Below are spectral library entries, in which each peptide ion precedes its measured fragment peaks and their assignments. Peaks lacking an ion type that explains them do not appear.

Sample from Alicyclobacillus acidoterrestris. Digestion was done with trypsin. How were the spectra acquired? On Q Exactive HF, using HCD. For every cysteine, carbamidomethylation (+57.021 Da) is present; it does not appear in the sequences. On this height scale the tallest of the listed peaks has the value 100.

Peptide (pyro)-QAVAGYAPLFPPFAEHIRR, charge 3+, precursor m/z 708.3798
120.080[14] "Imm-F",
136.075[19] "Imm-Y",
143.118[6] "internal AV-CO",
171.113[6] "internal AV",
175.119[9] "y1",
183.148[9] "internal PL-CO",
211.144[14] "internal PL",
254.150[7] "a3",
282.145[20] "b3",
292.130[16] "internal AGY",
325.187[5] "a4",
353.181[23] "b4",
382.209[10] "a5",
410.203[40] "b5",
553.299[15] "y9-NH3++",
561.811[40] "y9++",
573.267[8] "b6",
581.361[5] "y4",
635.346[12] "y10++",
740.414[100] "y12++",
775.932[46] "y13++",
857.467[7] "y14++",
885.974[30] "y15++",
886.475[37] "y15++ 13C",
921.496[13] "y16++",
1105.588[12] "y9-NH3",
1122.616[16] "y9"
Match confidence: 0.99

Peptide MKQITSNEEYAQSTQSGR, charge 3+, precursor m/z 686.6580
101.071[9] "Imm-Q",
102.054[11] "Imm-E",
136.076[52] "Imm-Y",
175.119[27] "y1",
232.140[12] "y2",
319.172[13] "y3",
388.202[11] "b3",
447.230[17] "y4",
548.282[32] "y5",
635.312[100] "y6",
746.342[31] "y7-NH3",
763.370[67] "y7",
817.382[10] "y8-NH3",
834.407[65] "y8",
997.468[44] "y9",
1061.494[34] "b9"
Match confidence: 0.98

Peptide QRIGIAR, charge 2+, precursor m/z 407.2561
112.086[13] "Imm-R-NH3",
158.092[32] "y1-NH3",
175.119[100] "y1",
229.130[16] "y2-NH3",
246.155[15] "y2",
268.140[25] "b2-NH3",
285.167[10] "b2",
334.714[5] "y6-NH3++",
343.226[7] "y6++",
359.240[7] "y3",
398.251[46] "b3",
416.261[52] "y4",
438.244[6] "b4-NH3",
455.272[10] "b4",
512.316[11] "y5-NH3",
529.346[64] "y5",
540.363[18] "a5",
551.328[7] "b5-NH3",
568.355[18] "b5",
611.399[18] "a6",
639.394[24] "b6",
668.421[14] "y6-NH3"
Match confidence: 0.98

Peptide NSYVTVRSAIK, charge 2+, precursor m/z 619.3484
129.102[24] "y1-H2O",
130.086[19] "y1-NH3",
136.076[52] "Imm-Y",
147.113[33] "y1",
174.087[25] "a2",
202.082[33] "b2",
260.197[12] "y2",
337.149[5] "a3",
347.134[21] "b3-H2O",
348.118[6] "b3-NH3",
365.145[43] "b3",
418.267[6] "y4",
437.279[7] "y8++",
518.812[18] "y9++",
562.327[20] "y10++",
574.367[10] "y5",
610.343[11] "p-H2O++",
610.837[24] "p-NH3++",
673.434[20] "y6",
757.461[11] "y7-NH3",
774.484[96] "y7",
856.532[5] "y8-NH3",
873.551[100] "y8",
907.460[6] "b8",
950.504[7] "a9",
978.499[28] "b9",
1019.593[7] "y9-NH3",
1036.616[55] "y9",
1091.582[26] "b10",
1123.654[8] "y10"
Match confidence: 0.99